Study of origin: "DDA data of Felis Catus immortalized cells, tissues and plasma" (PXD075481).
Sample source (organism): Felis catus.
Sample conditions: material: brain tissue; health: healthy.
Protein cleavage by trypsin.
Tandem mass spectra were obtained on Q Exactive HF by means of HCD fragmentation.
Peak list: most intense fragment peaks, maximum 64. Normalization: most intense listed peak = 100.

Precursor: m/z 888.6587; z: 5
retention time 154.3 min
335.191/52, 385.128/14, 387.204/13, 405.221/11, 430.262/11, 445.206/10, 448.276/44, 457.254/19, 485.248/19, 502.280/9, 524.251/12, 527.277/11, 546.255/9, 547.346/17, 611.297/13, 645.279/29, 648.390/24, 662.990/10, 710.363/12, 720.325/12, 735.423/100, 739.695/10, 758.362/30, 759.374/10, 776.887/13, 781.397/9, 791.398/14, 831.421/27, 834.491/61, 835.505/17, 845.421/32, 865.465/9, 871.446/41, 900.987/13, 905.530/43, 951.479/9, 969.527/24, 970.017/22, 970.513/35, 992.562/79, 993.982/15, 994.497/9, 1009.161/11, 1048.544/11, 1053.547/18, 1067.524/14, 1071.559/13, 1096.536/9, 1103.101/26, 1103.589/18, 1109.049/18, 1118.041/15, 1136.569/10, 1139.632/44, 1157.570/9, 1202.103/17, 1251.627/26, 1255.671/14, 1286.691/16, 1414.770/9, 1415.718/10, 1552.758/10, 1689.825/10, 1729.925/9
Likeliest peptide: FLSHC(+57.02)LLVTLAC(+57.02)HHPAEFTPAVHASLDKFFSAVSTVLTSK 0.99
Intensity explained: 82%
Bonds covered: 28 of 39
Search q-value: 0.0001
Measured neutral mass: 4438.257 Da
Interpreted peaks:
335.19 → y3
448.28 → y4
547.35 → y5
648.39 → y6
735.42 → y7
834.49 → y8
905.53 → y9
992.56 → y10
1139.63 → y11
1286.69 → y12
1414.77 → y13
1729.93 → y16
865.47 → y16^2
900.99 → y17^2
969.53 → y18^2
1103.10 → y21^2
485.25 → b4
645.28 → b5
758.36 → b6
871.45 → b7
970.51 → b8
1071.56 → b9
1255.67 → b11
1415.72 → b12
1552.76 → b13
776.89 → b13^2
1689.83 → b14
845.42 → b14^2
993.98 → b17^2
662.99 → b17^3
1067.52 → b18^2
1118.04 → b19^2
1202.10 → b21^2
1251.63 → b22^2
1009.16 → b27^3
430.26 → y4-H2O
1053.55 → b9-H2O
527.28 → b9-H2O^2
1109.05 → b19-H2O^2
1157.57 → b20-H2O^2
457.25 → a4
385.13 → internal-SHC(+57.02)
387.20 → internal-C(+57.02)LL
405.22 → internal-PAVH
445.21 → internal-PAEF
546.26 → internal-PAEFT